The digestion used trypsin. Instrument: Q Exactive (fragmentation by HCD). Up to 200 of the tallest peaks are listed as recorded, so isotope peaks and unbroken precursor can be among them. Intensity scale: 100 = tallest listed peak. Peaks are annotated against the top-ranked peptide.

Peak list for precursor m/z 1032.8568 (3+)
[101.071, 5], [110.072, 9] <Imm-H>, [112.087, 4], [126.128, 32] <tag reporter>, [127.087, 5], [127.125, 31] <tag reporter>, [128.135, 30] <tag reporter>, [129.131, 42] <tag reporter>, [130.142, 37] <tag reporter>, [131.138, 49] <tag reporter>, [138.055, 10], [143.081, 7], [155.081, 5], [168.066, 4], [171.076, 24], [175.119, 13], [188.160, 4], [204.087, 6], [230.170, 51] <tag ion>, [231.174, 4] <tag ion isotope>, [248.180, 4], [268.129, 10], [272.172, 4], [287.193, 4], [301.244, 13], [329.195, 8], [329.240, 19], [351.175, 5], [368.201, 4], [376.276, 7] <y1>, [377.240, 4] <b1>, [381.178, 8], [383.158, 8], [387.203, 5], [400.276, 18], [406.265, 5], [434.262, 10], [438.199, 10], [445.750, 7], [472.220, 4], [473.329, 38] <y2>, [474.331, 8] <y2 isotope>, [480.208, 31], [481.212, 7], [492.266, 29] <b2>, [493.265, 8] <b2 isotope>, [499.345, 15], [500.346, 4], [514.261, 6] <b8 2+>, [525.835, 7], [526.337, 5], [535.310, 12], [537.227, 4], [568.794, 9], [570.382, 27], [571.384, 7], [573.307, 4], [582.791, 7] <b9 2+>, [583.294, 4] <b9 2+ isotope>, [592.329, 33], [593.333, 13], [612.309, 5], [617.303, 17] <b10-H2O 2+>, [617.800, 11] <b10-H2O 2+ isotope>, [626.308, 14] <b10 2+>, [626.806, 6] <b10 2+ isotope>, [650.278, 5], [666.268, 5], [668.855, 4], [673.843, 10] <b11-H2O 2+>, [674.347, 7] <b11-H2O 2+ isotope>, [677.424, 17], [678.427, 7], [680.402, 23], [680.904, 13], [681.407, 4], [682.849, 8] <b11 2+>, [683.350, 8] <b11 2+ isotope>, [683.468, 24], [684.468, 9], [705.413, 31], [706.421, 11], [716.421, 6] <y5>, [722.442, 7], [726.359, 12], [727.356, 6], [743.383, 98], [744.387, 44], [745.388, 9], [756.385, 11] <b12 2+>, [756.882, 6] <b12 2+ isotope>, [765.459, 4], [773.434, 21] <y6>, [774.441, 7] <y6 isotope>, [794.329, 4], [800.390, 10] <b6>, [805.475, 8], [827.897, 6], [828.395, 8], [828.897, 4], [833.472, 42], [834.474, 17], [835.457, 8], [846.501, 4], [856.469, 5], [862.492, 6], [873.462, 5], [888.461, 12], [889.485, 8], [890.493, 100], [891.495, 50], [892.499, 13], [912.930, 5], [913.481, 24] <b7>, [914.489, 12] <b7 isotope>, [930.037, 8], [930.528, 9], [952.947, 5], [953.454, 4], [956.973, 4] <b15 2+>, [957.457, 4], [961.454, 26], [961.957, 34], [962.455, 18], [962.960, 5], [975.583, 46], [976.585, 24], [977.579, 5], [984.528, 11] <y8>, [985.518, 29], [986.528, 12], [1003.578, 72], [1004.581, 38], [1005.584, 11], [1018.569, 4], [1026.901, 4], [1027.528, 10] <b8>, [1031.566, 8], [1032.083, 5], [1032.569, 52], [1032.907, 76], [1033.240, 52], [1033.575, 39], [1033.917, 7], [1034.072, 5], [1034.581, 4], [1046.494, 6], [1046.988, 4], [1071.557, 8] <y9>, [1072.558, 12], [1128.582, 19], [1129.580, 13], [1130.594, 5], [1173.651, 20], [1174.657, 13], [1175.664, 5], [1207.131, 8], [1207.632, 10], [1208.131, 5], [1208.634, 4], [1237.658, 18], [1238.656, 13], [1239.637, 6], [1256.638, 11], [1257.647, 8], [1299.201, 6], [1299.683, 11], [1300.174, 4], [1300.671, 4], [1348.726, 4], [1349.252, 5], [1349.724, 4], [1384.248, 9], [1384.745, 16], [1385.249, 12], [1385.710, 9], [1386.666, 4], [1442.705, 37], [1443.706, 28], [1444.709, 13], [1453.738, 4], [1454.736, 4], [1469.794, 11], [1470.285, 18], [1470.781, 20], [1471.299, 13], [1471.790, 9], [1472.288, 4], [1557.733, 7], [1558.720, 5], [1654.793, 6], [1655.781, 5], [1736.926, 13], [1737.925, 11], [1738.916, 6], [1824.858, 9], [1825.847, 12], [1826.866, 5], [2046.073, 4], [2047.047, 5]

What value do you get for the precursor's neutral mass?
In daltons, 3095.549, from (m/z − 1.00728) × 3.

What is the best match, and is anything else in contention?
  (+229.16)-FN(+0.98)GGGHINHSIFWTNLSPNGGGEPK(+229.16) (98%)

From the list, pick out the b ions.
b1, b2, b6, b7, b8, b9, b10, b11, b12 and b15.

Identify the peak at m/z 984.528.
The ion at m/z 984.528 is y8, corresponding to the last 8 residues (PNGGGEPK), charge 1+.